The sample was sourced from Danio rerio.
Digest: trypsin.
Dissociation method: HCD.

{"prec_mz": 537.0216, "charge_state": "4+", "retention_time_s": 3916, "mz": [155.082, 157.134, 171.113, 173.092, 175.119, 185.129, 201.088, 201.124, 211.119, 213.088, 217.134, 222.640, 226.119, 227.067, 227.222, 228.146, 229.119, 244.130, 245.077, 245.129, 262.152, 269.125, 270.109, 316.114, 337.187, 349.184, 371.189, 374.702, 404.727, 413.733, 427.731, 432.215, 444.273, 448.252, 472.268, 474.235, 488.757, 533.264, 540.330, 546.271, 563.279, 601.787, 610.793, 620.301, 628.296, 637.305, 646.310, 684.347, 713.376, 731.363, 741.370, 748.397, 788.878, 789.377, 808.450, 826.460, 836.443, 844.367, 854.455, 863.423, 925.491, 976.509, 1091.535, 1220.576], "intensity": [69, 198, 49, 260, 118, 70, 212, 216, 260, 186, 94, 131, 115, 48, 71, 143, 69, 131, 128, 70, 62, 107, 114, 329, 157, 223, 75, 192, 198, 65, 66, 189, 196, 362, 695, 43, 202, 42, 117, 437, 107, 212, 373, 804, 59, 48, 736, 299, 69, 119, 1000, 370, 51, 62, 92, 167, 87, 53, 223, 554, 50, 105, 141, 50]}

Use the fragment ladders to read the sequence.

A neutral mass of 2144.057 Da follows from the precursor at m/z 537.0216 with charge 4+.

y ions read from the C-terminal end; the starting point is water plus a proton (19.018):
y1 175.119: +156.101 = R
y2 262.152: +87.033 = S
y3 349.184: +87.032 = S
y4 448.252: +99.068 = V
y5 563.279: +115.027 = D
y6 620.301: +57.022 = G
y7 748.397: +128.096 = K
y8 863.423: +115.026 = D
y9 976.509: +113.086 = L/I
y10 1091.535: +115.026 = D
y11 1220.576: +129.041 = E
The gap from the last y ion to the whole peptide (MH+) is 924.49, which corresponds to a gap, left open

In the b series, reading runs from the N-terminus and begins at a proton (1.007):
b2 228.146: +227.139 = tentatively A + R, or L/I + N, or Q + V, order unknown
b4 472.268: +244.122 = tentatively F + P, or L/I + M, order unknown
b6 684.347: +212.079 = tentatively D + P, order unknown
b7 741.370: +57.023 = G
b8 854.455: +113.085 = L/I
b9 925.491: +71.036 = A

Sequence with mass gaps: [gap 227.139][gap 244.122][gap 212.079]GLAEDLDKGDVSSR. Leu and Ile weigh the same, so both are written L.

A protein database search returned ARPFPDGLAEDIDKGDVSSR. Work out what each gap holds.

227.139: AR, 227.138 by calculation
244.122: PF, 244.121 by calculation
212.079: PD, 212.080 by calculation
The peptide's calculated mass is 2144.050 Da.

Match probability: 99%
Peak annotations: b7 741.37, y6 620.30, y12^2 646.31, b4 472.27, y8 863.42, y10^2 546.27, y11^2 610.79, y7 748.40, y4 448.25, int AED 316.11, b6 684.35, int AE-CO 173.09, b2-NH3 211.12, y3 349.18, b8 854.46, int DI-CO 201.12, y11-H2O^2 601.79, int AE 201.09, y9^2 488.76, int LA-CO 157.13, a4 444.27, y7^2 374.70, y8^2 432.22, int PD 213.09, a8 826.46, b2 228.15, y10 1091.54, int DK 244.13, int ED 245.08, y14^2 731.36, y1 175.12, int PDG 270.11, y5 563.28, y9 976.51, int PF-CO 217.13, b8-H2O 836.44, b7^2 371.19, int PF 245.13, int LA 185.13, int DI 229.12, a7 713.38, b8^2 427.73, y2 262.15, y15^2 M+1 789.38, y15^2 788.88, y11 1220.58, b9 925.49, int GL 171.11, int ED-H2O 227.07, y12-H2O^2 637.31